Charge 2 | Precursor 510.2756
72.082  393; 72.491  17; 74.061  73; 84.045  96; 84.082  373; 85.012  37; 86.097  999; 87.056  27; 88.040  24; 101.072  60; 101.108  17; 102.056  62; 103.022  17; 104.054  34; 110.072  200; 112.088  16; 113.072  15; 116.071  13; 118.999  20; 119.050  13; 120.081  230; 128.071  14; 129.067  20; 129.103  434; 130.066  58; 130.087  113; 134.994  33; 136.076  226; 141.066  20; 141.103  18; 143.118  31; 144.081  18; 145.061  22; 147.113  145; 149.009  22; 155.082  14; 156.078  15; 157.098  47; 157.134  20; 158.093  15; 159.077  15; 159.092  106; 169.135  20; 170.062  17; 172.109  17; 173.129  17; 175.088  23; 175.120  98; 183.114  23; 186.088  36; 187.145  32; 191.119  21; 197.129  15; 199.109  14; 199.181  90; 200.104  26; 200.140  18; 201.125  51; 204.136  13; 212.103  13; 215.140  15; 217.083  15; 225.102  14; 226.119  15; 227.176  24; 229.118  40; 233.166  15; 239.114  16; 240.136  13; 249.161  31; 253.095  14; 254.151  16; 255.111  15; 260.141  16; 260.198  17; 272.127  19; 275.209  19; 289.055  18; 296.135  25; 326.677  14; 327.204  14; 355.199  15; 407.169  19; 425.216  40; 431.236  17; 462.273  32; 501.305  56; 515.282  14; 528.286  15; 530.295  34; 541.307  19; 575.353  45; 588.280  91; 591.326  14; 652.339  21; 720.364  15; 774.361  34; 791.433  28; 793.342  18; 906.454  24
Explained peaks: 175.120: y1, 462.273: y4, 575.353: y5, 791.433: y7, 906.454: y8, 229.118: b2, 158.093: y1-NH3, 201.125: a2, 74.061: T immonium, 86.097: L/I immonium, 88.040: D immonium, 112.088: R-NH3 immonium
Best match: IDTDISSIR (confident, 98%)
Elemental formula: C42H74N12O17 | Calculated mass: 1018.5295 Da | Mass error: +7.0 ppm | Backbone bonds with an ion: 5 of 8 | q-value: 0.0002 | Neutral mass: 1018.537 Da | Stretches of unproven order: T3-D4, S6-I8

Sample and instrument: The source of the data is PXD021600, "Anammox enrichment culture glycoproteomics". Organisms in this study: Candidatus Kuenenia stuttgartensis and Candidatus Brocadia sapporoensis. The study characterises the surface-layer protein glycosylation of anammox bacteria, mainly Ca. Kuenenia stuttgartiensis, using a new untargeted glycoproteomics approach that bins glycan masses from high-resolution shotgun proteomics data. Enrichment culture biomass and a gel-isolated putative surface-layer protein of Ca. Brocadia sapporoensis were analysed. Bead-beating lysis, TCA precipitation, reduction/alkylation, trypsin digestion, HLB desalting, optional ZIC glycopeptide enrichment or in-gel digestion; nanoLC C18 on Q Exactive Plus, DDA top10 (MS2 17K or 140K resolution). Experimental condition: material: enrichment culture biomass. Enzyme used for proteolysis: trypsin. Tandem mass spectra were obtained by HCD.